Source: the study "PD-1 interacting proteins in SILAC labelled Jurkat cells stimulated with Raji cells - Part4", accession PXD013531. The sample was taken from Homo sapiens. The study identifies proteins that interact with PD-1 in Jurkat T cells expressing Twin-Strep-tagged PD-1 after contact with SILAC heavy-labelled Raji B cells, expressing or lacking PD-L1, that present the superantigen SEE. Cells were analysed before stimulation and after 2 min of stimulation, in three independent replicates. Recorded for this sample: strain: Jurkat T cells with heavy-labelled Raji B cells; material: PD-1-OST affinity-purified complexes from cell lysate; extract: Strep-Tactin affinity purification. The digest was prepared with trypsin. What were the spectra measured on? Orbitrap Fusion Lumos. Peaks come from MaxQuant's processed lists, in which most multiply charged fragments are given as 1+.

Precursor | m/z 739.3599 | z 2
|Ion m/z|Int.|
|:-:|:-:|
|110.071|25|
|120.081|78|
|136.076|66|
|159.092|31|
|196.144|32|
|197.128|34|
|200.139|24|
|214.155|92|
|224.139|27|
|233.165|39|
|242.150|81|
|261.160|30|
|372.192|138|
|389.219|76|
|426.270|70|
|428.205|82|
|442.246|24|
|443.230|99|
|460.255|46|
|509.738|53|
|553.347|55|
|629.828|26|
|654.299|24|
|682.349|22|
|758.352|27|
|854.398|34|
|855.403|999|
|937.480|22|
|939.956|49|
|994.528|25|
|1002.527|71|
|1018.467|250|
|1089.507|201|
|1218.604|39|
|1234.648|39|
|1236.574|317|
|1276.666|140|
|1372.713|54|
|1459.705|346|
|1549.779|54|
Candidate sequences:
1) QLFAYPGC[Carbamidomethyl]DAGIR[Label:13C(6)15N(4)]: confident, 99%
Chemical formula: C59[13C]6H98N14[15N]4O19S | Calculated mass: 1476.7059 Da | Backbone bonds with an ion: 6 of 12 | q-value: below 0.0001 | Source protein: Lipopolysaccharide-responsive and beige-like anchor protein (LRBA, P50851) | Residues: 2813-2825 | Species: Homo sapiens | Measured neutral mass: 1476.705 Da | Residues whose order the peaks leave open: Q1-L2, G7-D9, A10-R13
Peak assignments:
y8 855.40
y11 1236.57
y9 1018.47
y10 1089.51
b3-NH3 372.19
b4-NH3 443.23
a2 214.16
y8(2+) 428.21
b2 242.15
imm(F) 120.08
b3 389.22
y4 426.27
imm(Y) 136.08
y9(2+) 509.74
b4 460.26
int. LF-CO 233.17
int. LF 261.16
y7 758.35
b2-H2O 224.14
b4-H2O 442.25